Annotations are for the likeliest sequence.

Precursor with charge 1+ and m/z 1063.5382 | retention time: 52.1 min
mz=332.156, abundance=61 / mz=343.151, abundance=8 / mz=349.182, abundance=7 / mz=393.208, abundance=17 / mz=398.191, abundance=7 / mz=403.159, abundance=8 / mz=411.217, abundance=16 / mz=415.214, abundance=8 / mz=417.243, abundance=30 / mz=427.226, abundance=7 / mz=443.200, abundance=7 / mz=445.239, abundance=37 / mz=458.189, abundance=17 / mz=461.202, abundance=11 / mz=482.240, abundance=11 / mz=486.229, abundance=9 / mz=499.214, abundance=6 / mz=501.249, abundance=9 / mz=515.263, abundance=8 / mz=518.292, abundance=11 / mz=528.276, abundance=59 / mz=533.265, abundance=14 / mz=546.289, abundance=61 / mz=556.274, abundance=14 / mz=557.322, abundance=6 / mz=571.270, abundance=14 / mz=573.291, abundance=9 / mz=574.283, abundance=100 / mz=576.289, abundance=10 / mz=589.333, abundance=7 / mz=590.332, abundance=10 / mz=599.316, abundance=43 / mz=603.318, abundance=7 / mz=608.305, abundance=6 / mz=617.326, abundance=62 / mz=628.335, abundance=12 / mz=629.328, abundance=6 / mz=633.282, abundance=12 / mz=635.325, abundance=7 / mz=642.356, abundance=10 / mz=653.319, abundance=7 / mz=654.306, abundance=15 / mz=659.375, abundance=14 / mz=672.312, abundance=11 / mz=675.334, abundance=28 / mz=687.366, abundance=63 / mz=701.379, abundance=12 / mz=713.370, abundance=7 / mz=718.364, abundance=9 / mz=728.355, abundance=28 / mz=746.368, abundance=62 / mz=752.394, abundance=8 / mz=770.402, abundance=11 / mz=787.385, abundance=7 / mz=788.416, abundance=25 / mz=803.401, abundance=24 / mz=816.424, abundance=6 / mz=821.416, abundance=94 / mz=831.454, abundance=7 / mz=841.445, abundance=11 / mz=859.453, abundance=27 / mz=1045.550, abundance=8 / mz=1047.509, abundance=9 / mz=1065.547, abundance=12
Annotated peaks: 653.319 (y5); 821.416 (y7 +PA); 411.217 (b4); 574.283 (b5 +Y); 687.366 (b6 +I); 788.416 (b7 +T); 859.453 (b8 +A); 635.325 (y5-H2O); 803.401 (y7-H2O); 393.208 (b4-H2O); 556.274 (b5-H2O); 770.402 (b7-H2O); 841.445 (b8-H2O); 546.289 (a5); 659.375 (a6); 831.454 (a8); 1045.550 (prec-H2O); 332.156 (int(PAY)); 445.239 (int(IPAY)); 617.326 (int(PAYITA))
Peptide call: EIPAYITAW
Conf.: 99%
Not ruled out: none close
Modifications: none; Calculated mass: 1062.5386 Da; Precursor error: -7.2 ppm; Explained intensity: 53%; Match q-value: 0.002; Source protein: Solute carrier family 22 member 4 (SLC22A4, Q9H015); Measured neutral mass: 1062.531 Da

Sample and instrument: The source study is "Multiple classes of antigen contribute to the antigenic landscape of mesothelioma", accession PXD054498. The analysed material came from Homo sapiens. Experimental condition: material: pleural effusion cells; clinical group: epithelioid malignant pleural mesothelioma; extract: HLA class I peptides (W6/32 immunoprecipitation). No enzymatic digestion preceded the measurement of these peptides. Recorded on Bruker Daltonics timsTOF series.